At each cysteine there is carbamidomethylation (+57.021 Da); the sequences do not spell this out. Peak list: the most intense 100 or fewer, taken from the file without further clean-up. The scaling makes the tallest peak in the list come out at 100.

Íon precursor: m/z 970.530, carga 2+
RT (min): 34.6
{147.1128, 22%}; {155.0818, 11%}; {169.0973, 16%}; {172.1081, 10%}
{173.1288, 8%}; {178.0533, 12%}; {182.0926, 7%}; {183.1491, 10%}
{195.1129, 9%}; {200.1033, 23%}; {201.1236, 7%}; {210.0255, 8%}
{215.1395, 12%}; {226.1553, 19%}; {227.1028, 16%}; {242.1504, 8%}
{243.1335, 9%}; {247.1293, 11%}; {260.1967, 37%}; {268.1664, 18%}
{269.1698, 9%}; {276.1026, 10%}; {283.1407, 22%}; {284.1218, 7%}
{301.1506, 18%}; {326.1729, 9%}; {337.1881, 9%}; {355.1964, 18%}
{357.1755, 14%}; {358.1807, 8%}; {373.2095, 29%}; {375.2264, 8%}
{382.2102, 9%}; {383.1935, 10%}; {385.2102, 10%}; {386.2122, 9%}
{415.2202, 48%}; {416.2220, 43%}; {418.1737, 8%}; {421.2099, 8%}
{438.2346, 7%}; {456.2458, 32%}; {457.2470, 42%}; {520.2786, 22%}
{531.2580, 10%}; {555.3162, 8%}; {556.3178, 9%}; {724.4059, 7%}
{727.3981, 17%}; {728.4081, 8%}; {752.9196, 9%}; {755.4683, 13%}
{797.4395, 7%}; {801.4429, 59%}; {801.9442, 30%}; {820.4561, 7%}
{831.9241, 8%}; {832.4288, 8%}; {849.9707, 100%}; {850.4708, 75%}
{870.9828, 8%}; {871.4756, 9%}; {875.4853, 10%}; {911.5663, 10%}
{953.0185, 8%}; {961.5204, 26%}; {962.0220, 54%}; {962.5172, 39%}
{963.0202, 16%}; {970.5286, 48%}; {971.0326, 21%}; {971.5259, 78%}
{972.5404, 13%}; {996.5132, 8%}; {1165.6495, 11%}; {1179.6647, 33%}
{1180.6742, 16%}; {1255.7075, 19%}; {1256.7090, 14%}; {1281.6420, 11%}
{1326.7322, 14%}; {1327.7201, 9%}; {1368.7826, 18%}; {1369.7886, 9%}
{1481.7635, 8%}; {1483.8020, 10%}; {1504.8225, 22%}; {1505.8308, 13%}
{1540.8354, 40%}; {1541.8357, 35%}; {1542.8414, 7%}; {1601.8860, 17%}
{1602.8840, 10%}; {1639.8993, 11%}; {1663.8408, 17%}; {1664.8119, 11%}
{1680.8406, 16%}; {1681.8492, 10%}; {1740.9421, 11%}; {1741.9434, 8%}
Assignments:
| m/z | ion |
|---|---|
| 147.1128 | y1 +K |
| 260.1967 | y2 +L |
| 375.2264 | y3 +D |
| 755.4683 | y7 |
| 911.5663 | y8 +R |
| 1255.7075 | y11 +NTE |
| 1368.7826 | y12 +I |
| 1483.8020 | y13 +D |
| 1540.8354 | y14 +G |
| 1639.8993 | y15 +V |
| 820.4561 | y15^2 |
| 1740.9421 | y16 +T |
| 870.9828 | y16^2 |
| 200.1033 | b2 +QA |
| 301.1506 | b3 +T |
| 457.2470 | b5 +VG |
| 1680.8406 | b16 |
| 182.0926 | b2-H2O |
| 283.1407 | b3-H2O |
| 284.1218 | b3-NH3 |
| 382.2102 | b4-H2O |
| 383.1935 | b4-NH3 |
| 1663.8408 | b16-NH3 |
| 831.9241 | b16-H2O^2 |
| 172.1081 | a2 |
| 961.5204 | precursor-H2O^2 |
| 962.0220 | precursor-NH3^2 |
| 970.5286 | precursor^2 |
| 268.1664 | PGI internal |
| 385.2102 | VGDI internal |
| 832.4288 | b16-H2O^2 M+1 |
| 962.5172 | precursor-NH3^2 M+1 |
| 963.0202 | precursor-NH3^2 M+2 |
| 971.0326 | precursor^2 M+1 |
| 1256.7090 | y11 M+1 |
| 1369.7886 | y12 M+1 |
| 1541.8357 | y14 M+1 |
| 1542.8414 | y14 M+2 |
| 1681.8492 | b16 M+1 |
| 1741.9434 | y16 M+1 |
Best candidate: QATVGDINTERPGILDLK
Reliability: 0.99
Modifications: none | Monoisotopic mass: 1939.0375 Da | Share of listed intensity explained: 40% | Cleavages seen: 11 of 17 | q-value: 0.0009 | Protein: Acyl-CoA-binding protein (DBI, P12026) | Protein positions: 34-51 | Species: Sus scrofa

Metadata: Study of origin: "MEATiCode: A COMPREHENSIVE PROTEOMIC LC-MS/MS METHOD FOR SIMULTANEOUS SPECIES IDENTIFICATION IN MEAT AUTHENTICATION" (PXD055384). The study develops a proteomic LC-MS/MS workflow and a database of species-specific peptides to identify beef, pork, chicken, lamb and other species in raw, processed and cooked meat products for fraud detection. Only one run, a meat mixture, is in this dataset. Sample details: extract: ammonium bicarbonate protein extract, tryptic digest. The peptides come from proteins digested with trypsin. How were the spectra acquired? On Q Exactive, using HCD.